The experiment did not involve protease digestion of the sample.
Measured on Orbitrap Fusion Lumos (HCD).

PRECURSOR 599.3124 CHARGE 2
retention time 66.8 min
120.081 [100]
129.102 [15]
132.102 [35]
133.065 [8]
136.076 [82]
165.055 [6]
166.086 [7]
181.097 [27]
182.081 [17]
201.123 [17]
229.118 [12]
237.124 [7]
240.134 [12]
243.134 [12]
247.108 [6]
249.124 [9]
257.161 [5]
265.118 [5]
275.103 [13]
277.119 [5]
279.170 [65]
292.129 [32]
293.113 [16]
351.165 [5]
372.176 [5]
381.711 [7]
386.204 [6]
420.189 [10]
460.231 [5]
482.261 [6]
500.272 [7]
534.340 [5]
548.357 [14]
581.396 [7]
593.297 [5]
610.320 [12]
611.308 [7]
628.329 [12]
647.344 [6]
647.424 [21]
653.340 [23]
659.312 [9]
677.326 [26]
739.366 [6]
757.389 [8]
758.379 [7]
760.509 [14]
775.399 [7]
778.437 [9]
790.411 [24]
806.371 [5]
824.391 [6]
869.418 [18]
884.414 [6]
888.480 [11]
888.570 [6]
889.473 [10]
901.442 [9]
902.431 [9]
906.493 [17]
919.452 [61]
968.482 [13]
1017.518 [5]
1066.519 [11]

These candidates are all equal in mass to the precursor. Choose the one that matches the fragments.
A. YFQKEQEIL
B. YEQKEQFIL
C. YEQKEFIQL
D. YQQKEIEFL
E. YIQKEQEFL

Final answer: D, YQQKEIEFL. Matches (b and y ions) = 3 for A, 4 for B, 3 for C, 11 for D and 6 for E.

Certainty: 99%
Peak annotations: {"132.102": "y1 +L", "279.170": "y2 +F", "778.437": "y6", "906.493": "y7 +Q", "292.129": "b2 +YQ", "420.189": "b3 +Q", "677.326": "b5 +KE", "790.411": "b6 +I", "919.452": "b7 +E", "460.231": "b7^2", "1066.519": "b8 +F", "888.480": "y7-H2O", "889.473": "y7-NH3", "1017.518": "y8-NH3", "275.103": "b2-NH3", "659.312": "b5-H2O", "901.442": "b7-H2O", "902.431": "b7-NH3", "243.134": "EI internal", "249.124": "EF-CO internal", "257.161": "QK internal", "277.119": "EF internal", "372.176": "EIE internal", "386.204": "QKE internal", "500.272": "KEIE internal", "120.081": "imm F", "136.076": "imm Y"}